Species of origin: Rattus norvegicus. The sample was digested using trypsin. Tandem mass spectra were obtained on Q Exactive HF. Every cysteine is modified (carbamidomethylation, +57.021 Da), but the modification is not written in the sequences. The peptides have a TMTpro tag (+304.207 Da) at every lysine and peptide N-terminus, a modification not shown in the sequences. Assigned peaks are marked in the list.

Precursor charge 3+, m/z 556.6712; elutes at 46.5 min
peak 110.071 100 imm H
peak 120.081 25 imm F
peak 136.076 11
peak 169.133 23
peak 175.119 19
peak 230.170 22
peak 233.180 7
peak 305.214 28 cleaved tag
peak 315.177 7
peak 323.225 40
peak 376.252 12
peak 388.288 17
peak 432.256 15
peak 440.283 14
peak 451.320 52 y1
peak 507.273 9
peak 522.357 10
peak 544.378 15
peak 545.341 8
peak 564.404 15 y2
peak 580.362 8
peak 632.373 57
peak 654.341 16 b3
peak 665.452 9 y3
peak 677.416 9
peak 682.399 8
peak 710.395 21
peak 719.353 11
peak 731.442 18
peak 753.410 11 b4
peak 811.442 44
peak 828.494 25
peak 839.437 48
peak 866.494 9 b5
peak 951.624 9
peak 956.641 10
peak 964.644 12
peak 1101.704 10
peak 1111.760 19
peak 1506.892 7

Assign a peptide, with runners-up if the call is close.
FSDVLHTIK (99%)

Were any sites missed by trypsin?
None were missed.